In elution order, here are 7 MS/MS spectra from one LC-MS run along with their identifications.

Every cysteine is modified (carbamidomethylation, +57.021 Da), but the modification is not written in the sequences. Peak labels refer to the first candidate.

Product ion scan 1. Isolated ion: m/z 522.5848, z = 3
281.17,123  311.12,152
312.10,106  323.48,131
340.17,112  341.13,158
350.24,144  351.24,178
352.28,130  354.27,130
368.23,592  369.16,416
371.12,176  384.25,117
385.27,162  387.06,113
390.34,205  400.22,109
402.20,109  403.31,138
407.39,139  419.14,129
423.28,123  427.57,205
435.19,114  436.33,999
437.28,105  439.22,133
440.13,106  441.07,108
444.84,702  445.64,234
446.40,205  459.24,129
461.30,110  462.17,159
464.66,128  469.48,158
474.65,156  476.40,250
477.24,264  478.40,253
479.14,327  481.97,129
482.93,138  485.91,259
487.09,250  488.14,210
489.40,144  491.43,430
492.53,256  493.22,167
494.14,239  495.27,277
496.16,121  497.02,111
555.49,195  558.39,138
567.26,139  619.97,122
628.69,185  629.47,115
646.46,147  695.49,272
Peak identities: y7++ = 436.33; y3 = 390.34; b3 = 311.12; y5 = 646.46; b5 = 567.26; b4 = 439.22
Assignment: (pyro)-QAQQQQPQQQSQR
Conf.: 90%
Other candidates: n/a
Modifications: cyclisation to pyroglutamate on the N-terminus; Formula: C62H100N24O24; Calculated mass: 1564.7342 Da; Precursor error: -1.1 ppm; Explained intensity: 14%; Backbone bonds with an ion: 6 of 12; Protein: RNA-binding protein (TCDM_03380, V5BNY3); Species: Trypanosoma cruzi; Observed mass: 1564.733 Da

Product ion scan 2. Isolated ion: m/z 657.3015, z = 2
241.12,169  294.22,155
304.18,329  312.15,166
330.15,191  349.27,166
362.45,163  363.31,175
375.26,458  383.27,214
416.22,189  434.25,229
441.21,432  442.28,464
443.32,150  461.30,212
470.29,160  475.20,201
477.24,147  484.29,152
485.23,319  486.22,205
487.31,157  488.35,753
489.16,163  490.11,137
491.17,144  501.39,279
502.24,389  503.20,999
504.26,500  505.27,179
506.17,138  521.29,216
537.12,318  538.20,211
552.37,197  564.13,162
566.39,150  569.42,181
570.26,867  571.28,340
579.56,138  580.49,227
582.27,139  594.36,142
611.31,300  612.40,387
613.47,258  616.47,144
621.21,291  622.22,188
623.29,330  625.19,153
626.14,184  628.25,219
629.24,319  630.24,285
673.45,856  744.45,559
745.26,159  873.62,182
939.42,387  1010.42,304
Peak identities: b5 = 570.26; y6 = 673.45; y4 = 488.35; y7 = 744.45; y3 = 375.26; b4 = 441.21; b9 = 939.42; b5 isotope = 571.28; b6-H2O = 623.29; y2 = 304.18; b10 = 1010.42; y8 = 873.62; b3 = 312.15; y4 isotope = 489.16; y4-H2O = 470.29; y7 isotope = 745.26; b3-H2O = 294.22; y10++ = 566.39; y5 = 616.47
Assignment: (pyro)-QAEEEAGQLAER
Conf.: 99%
Other candidates: n/a
Modifications: cyclisation to pyroglutamate on the N-terminus; Formula: C53H84N16O23; Calculated mass: 1312.5895 Da; Precursor error: -0.8 ppm; Explained intensity: 39%; Backbone bonds with an ion: 9 of 11; Protein: Putative NUP-1 protein (C4B63_9g272, A0A2V2VSZ9); Species: Trypanosoma cruzi; Observed mass: 1312.588 Da

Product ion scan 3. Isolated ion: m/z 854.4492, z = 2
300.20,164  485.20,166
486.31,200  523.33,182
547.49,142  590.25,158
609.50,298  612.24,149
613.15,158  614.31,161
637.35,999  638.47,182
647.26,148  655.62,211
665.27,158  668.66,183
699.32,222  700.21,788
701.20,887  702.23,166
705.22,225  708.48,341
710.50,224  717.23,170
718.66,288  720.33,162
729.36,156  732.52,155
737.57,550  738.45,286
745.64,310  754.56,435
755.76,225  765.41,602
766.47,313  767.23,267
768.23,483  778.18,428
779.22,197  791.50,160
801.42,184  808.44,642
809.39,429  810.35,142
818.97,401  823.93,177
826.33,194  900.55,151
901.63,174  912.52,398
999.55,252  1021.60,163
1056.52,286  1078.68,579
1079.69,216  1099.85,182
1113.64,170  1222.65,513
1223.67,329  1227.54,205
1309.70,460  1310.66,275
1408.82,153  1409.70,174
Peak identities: y7 = 808.44; y10 = 1078.68; y6 = 737.57; y12 = 1222.65; y13 = 1309.70; y15++ = 754.56; y7 isotope = 809.39; y12 isotope = 1223.67; y5 = 609.50; y6 isotope = 738.45; y13 isotope = 1310.66; y14++ = 705.22; y10 isotope = 1079.69; y13++ = 655.62; b5 = 486.31; b9 = 801.42; b12 = 1099.85; b3 = 300.20; y9 = 1021.60; y7-NH3 = 791.50; y14 = 1408.82; b10 = 900.55; b7-H2O or y12++ = 612.24
Assignment: TVVVSGSGNVAQYAVEK
Conf.: 99%
Other candidates: n/a
Modifications: none; Formula: C74H122N20O26; Calculated mass: 1706.8839 Da; Precursor error: -0.0 ppm; Explained intensity: 37%; Backbone bonds with an ion: 10 of 16; Protein: glutamate dehydrogenase (NADP(+)) (TCDM_10134, V5AND5); Species: Trypanosoma cruzi; Observed mass: 1706.884 Da

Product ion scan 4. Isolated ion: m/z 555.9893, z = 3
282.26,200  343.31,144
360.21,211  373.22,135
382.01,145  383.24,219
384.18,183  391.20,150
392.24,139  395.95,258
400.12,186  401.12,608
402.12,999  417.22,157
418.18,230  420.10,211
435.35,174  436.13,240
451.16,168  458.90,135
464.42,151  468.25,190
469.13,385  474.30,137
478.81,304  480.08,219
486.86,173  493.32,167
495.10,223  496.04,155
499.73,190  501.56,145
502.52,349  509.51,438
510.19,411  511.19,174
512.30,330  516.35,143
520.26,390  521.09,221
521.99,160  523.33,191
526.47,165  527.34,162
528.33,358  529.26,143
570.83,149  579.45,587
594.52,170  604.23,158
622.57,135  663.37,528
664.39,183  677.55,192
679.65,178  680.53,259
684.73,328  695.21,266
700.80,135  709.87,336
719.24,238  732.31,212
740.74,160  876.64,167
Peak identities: y11++ = 579.45; y6 = 663.37; b5 = 509.51; b10++ = 502.52; b14++ = 709.87; y13++ = 684.73; b8++ = 395.95; b3-NH3 = 282.26; b7 = 677.55; y6 isotope = 664.39
Assignment: GKLPIPAINVNDSVTK
Conf.: 99%
Other candidates: n/a
Modifications: none; Formula: C74H128N20O23; Calculated mass: 1664.9461 Da; Precursor error: -0.0 ppm; Explained intensity: 22%; Backbone bonds with an ion: 6 of 15; Protein: Adenosylhomocysteinase (TCDM_07587, V5B9M2); Species: Trypanosoma cruzi; Observed mass: 1664.946 Da

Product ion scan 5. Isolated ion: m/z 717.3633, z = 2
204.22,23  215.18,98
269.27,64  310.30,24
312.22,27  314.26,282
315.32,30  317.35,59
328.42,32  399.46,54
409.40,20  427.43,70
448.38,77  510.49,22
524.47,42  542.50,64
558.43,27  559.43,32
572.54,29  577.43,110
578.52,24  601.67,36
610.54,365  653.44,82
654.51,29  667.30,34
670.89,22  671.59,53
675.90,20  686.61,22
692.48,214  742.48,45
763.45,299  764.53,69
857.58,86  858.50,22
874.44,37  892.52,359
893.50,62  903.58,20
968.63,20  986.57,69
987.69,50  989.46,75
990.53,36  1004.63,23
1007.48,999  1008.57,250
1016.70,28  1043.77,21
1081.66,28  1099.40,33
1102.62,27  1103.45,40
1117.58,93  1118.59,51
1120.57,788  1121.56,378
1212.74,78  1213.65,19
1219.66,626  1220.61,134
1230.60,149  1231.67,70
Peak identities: y9 = 1007.48; y10 = 1120.57; y11 = 1219.66; y10 isotope = 1121.56; y11++ = 610.54; y8 = 892.52; y7 = 763.45; b3 = 314.26; y9 isotope = 1008.57; y6 = 692.48; b11 = 1230.60; y11 isotope = 1220.61; y5 = 577.43; b2 = 215.18; b10 = 1117.58; b8 = 857.58; b6-H2O = 653.44; b11-H2O = 1212.74; y4 = 448.38; y9-H2O = 989.46; b11 isotope = 1231.67; b4 = 427.43; y7 isotope = 764.53; b9 = 986.57; b5 = 542.50; y8 isotope = 893.50; y3 = 317.35; a4 = 399.46; b6 = 671.59; b10 isotope = 1118.59; b9 isotope = 987.69; b7 = 742.48; b5-H2O = 524.47; y8-H2O = 874.44; y5-H2O = 559.43; b6-H2O isotope = 654.51; y10-H2O = 1102.62; y5 isotope = 578.52; y2 = 204.22; b8 isotope = 858.50; b4-H2O = 409.40; b9-H2O = 968.63
Assignment: TLVLDEADEMLGK
Conf.: 99%
Other candidates: n/a
Modifications: none; Formula: C61H104N14O23S; Calculated mass: 1432.7119 Da; Precursor error: +0.1 ppm; Explained intensity: 91%; Backbone bonds with an ion: 10 of 12; Protein: Probable eukaryotic initiation factor 4A (TCDM_08391, V5ASE8); Species: Trypanosoma cruzi; Observed mass: 1432.712 Da

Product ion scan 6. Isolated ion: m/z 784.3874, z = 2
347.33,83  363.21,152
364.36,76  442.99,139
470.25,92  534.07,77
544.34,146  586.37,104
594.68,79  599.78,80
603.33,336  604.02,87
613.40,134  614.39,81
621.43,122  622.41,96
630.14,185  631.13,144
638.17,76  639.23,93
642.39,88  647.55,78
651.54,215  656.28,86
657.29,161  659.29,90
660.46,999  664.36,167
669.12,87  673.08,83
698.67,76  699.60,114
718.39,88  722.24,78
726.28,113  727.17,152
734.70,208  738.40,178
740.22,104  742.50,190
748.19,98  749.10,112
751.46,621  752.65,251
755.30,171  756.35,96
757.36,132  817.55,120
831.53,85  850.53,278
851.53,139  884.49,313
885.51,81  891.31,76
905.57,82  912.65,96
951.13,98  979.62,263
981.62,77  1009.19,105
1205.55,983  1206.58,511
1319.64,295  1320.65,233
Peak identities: y12++ = 660.46; y11 = 1205.55; y7 = 751.46; y11 isotope = 1206.58; y11++ = 603.33; y12 = 1319.64; y8 = 850.53; y9 = 979.62; y7 isotope = 752.65; y12 isotope = 1320.65; y6 = 664.36; b3 = 363.21; y8 isotope = 851.53; b7 = 817.55; b6 = 718.39; y3 = 347.33; y6-NH3 = 647.55
Assignment: TFNPEEVSSMVLSK
Conf.: 99%
Other candidates: n/a
Modifications: none; Formula: C68H110N16O24S; Calculated mass: 1566.7600 Da; Precursor error: +0.2 ppm; Explained intensity: 51%; Backbone bonds with an ion: 7 of 13; Observed mass: 1566.760 Da

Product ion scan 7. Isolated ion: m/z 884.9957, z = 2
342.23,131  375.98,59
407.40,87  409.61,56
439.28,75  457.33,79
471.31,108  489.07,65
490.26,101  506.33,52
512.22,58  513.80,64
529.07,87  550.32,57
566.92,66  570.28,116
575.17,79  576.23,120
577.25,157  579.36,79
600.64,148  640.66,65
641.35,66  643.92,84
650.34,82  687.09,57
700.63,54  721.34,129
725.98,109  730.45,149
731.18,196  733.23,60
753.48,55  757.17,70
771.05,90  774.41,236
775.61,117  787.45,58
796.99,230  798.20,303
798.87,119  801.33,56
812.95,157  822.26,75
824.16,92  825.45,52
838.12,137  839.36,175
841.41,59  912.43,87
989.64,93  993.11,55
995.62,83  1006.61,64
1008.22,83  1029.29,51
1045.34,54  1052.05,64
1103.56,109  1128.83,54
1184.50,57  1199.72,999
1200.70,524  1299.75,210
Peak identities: y10 = 1199.72; y10 isotope = 1200.70; y6 = 774.41; y10++ = 600.64; y12++ = 721.34; b5 = 570.28; y8 = 989.64; y13++ = 771.05; b9 = 995.62; b4 = 457.33; b4-H2O = 439.28
Assignment: EVVELPLTNPELFLR
Conf.: 90%
Other candidates: n/a
Modifications: none; Formula: C82H133N19O24; Calculated mass: 1767.9771 Da; Precursor error: -0.1 ppm; Explained intensity: 34%; Backbone bonds with an ion: 6 of 14; Protein: 26S protease regulatory subunit (TCDM_00379, V5BSS5); Species: Trypanosoma cruzi; Observed mass: 1767.977 Da

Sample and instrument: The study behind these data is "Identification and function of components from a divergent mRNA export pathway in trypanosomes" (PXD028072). Origin (species): Trypanosoma cruzi Dm28c. The digesting enzyme was trypsin. Run on LTQ Orbitrap XL ETD. MS2 resolution: low (0.5 m/z tolerance).